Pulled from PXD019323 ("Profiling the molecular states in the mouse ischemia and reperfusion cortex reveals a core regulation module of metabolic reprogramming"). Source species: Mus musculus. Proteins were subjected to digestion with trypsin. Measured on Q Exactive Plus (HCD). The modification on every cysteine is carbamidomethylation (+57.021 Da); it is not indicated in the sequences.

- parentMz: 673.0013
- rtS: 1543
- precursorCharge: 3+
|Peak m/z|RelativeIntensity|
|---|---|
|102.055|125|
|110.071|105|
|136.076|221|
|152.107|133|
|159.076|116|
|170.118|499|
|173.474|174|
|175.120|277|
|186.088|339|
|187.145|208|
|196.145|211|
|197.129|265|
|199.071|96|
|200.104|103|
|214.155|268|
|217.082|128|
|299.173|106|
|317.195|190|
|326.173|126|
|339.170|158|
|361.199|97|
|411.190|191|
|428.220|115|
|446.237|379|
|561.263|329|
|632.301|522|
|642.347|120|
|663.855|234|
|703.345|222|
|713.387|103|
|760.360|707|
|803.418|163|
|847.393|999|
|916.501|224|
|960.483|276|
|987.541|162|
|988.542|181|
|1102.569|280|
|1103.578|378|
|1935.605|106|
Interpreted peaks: 102.06 is immonium E, 175.12 is y1, 186.09 is b2, 199.07 is internal SE-H2O, 200.10 is internal AQ, 217.08 is internal SE, 299.17 is b3, 317.20 is y3, 411.19 is b4-NH3, 428.22 is b4, 446.24 is y4, 561.26 is y5, 632.30 is y6, 642.35 is b5, 703.35 is y7, 713.39 is b6, 760.36 is y8, 847.39 is y9, 960.48 is y10
Best hit: ANLEK(hib)AQSELSGAADEAAR (high)
Modified residues: hydroxyisobutyrylation on K5
Formula: C82H137N25O34
Theoretical neutral mass: 2015.9760 Da
Mass error: +3.0 ppm
Intensity explained: 55%
Protein: ATP synthase F(1) complex subunit delta, mitochondrial (Atp5f1d, Q9D3D9)
Taxon: Mus musculus
Neutral mass: 2015.982 Da
Order taken from the database: A1-N2, Q7-E9